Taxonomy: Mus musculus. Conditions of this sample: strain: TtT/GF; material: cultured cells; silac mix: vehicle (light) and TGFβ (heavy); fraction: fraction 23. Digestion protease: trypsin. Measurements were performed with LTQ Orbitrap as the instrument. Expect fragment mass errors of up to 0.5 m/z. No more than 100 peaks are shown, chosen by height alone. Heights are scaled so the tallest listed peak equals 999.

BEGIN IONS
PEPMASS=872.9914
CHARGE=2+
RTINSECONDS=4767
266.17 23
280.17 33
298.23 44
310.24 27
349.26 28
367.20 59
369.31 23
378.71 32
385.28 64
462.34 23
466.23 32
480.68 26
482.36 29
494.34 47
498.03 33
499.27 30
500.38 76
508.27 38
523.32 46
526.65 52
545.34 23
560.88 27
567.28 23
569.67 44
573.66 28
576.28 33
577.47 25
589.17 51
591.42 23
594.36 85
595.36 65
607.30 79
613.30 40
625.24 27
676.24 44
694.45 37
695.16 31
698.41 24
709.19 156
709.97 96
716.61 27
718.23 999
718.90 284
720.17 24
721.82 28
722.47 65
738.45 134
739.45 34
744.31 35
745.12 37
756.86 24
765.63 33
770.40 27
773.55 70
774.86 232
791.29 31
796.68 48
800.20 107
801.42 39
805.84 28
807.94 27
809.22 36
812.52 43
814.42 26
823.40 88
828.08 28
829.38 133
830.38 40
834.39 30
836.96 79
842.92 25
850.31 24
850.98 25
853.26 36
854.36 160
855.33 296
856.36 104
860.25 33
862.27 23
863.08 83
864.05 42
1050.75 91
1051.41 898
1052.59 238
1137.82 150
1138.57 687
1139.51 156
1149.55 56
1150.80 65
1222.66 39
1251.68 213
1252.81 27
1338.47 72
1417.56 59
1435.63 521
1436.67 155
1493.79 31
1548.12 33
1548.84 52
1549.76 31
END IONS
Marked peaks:
| m/z | ion |
|---|---|
| 310.24 | b3 |
| 494.34 | b5 |
| 523.32 | y5 |
| 576.28 | y6-H2O |
| 594.36 | y6 |
| 607.30 | b6 |
| 694.45 | b7 |
| 718.23 | y14++ |
| 722.47 | y7 |
| 774.86 | y15++ |
| 823.40 | y16++ |
| 1051.41 | y10 |
| 1052.59 | y10 isotope |
| 1138.57 | y11 |
| 1139.51 | y11 isotope |
| 1222.66 | b12 |
| 1251.68 | y12 |
| 1252.81 | y12 isotope |
| 1435.63 | y14 |
| 1436.67 | y14 isotope |
| 1493.79 | b15 |
| 1548.84 | y15 |
| 1549.76 | y15 isotope |
First choice: VPLPSLSPTMQAGTIAR[+6.0201] - 99%
Error: +1.9 ppm | Intensity explained: 53% | Bonds covered: 10 of 16 | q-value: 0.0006 | Neutral mass: 1743.968 Da | Residues the ladder does not order: P4-S5, P8-M10, G13-I15, A16-R17